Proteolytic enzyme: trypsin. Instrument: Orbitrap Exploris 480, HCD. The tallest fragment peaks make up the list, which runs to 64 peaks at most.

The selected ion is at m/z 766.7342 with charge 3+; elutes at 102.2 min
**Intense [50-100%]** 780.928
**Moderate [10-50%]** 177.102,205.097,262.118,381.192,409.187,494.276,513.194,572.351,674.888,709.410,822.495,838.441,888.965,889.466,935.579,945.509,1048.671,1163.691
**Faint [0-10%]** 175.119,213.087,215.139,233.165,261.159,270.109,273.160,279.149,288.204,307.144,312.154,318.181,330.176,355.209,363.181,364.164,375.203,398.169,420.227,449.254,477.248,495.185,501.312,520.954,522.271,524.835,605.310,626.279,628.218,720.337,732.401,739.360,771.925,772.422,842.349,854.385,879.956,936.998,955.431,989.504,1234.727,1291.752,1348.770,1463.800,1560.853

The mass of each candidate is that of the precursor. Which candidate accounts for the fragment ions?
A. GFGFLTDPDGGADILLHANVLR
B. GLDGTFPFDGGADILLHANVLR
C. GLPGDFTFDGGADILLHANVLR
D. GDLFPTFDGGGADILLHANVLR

Answer: A (GFGFLTDPDGGADILLHANVLR). Tally of matched b and y ions: 26 for A, 17 for B, 17 for C and 15 for D.

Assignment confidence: 99%
Assigned peaks: 175.119 -> y1, 177.102 -> a2, 205.097 -> b2, 213.087 -> DP internal, 215.139 -> LT internal, 233.165 -> FL-CO internal, 261.159 -> FL internal, 262.118 -> b3, 270.109 -> PDG internal, 288.204 -> y2, 318.181 -> GFL internal, 355.209 -> y6^2+, 381.192 -> a4, 398.169 -> PDGGA internal, 409.187 -> b4, 494.276 -> a5, 501.312 -> y4, 513.194 -> PDGGAD internal, 522.271 -> b5, 524.835 -> y9^2+, 572.351 -> y5, 605.310 -> b6-H2O, 674.888 -> y13^2+, 709.410 -> y6, 720.337 -> b7-H2O, 732.401 -> y14^2+, 771.925 -> y15-H2O^2+, 772.422 -> y15-NH3^2+, 780.928 -> y15^2+, 822.495 -> y7, 838.441 -> y16^2+, 879.956 -> y17-H2O^2+, 888.965 -> y17^2+, 889.466 -> y17^2+ isotope, 935.579 -> y8, 936.998 -> y18-NH3^2+, 945.509 -> y18^2+, 1048.671 -> y9, 1163.691 -> y10, 1234.727 -> y11, 1291.752 -> y12, 1348.770 -> y13, 1463.800 -> y14, 1560.853 -> y15